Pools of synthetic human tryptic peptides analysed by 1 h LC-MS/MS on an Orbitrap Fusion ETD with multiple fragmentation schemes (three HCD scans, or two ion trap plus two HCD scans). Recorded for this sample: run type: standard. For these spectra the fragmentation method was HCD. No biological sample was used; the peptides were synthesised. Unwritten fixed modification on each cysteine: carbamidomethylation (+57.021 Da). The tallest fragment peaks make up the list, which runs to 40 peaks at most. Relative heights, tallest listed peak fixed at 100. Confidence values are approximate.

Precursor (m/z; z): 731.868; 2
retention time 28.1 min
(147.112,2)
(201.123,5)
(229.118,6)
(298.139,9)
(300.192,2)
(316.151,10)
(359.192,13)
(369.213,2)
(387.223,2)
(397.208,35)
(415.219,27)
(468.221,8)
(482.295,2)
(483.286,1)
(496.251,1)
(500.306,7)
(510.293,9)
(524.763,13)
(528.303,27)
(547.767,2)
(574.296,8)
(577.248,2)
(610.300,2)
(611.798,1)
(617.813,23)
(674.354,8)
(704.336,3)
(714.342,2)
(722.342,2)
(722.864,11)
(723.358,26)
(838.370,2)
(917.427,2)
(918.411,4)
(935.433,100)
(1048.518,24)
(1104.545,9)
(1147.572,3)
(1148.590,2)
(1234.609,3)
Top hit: DLSVLPNNNHPDK 99%
Mods: none | Monoisotopic mass: 1461.7212 Da | Measured neutral mass: 1461.721 Da
Peaks accounted for:
| m/z | ion |
|---|---|
| 147.112 | y1 |
| 201.123 | a2 |
| 229.118 | b2 |
| 298.139 | b3-H2O |
| 300.192 | internal LSV |
| 316.151 | b3 |
| 359.192 | y3 |
| 387.223 | a4 |
| 397.208 | b4-H2O |
| 415.219 | b4 |
| 468.221 | y8²⁺ |
| 496.251 | y4 |
| 500.306 | a5 |
| 510.293 | b5-H2O |
| 524.763 | y9²⁺ |
| 528.303 | b5 |
| 574.296 | y10²⁺ |
| 577.248 | internal PNNNH |
| 610.300 | y5 |
| 617.813 | y11²⁺ |
| 674.354 | y12²⁺ |
| 722.864 | precursor-H2O²⁺ |
| 723.358 | precursor-NH3²⁺ |
| 917.427 | y8-H2O |
| 918.411 | y8-NH3 |
| 935.433 | y8 |
| 1048.518 | y9 |
| 1104.545 | b10 |
| 1234.609 | y11 |